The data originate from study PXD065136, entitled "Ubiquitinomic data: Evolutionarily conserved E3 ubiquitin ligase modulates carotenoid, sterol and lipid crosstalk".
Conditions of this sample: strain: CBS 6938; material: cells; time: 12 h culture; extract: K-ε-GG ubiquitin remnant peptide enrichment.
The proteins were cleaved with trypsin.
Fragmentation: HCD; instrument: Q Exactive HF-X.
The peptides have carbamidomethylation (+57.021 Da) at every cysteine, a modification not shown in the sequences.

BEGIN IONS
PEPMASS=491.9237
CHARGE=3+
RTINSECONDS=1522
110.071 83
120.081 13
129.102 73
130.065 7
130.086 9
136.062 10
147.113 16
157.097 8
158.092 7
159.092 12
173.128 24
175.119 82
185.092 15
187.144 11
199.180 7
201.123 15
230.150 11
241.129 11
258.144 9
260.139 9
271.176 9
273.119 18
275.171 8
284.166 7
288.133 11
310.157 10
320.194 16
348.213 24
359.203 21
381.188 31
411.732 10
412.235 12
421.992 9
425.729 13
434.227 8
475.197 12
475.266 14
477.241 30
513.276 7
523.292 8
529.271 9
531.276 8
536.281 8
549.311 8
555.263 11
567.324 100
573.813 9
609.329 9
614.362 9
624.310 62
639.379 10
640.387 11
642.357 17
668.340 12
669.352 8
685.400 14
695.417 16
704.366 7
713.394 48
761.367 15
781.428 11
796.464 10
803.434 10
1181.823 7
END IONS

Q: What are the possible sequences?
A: TRPSSLAHFSNTR
Confidence: 99%
Alternative assignments: none in contention

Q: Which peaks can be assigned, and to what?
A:
* 110.071 = H immonium
* 175.119 = y1
* 624.310 = y5
* 713.394 = b7
* 381.188 = y6^2+
* 477.241 = y4
* 642.357 = b6
* 761.367 = y6
* 685.400 = a7
* 120.081 = F immonium
* 425.729 = b8^2+
* 241.129 = b2-NH3
* 529.271 = b5
* 614.362 = a6
* 158.092 = y1-NH3

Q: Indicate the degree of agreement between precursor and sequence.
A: Against the calculated m/z of 491.9234, the error is +0.6 ppm.

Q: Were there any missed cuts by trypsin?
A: No, none.

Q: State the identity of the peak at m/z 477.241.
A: m/z 477.241 represents y4, namely the last 4 residues (SNTR), charge 1+.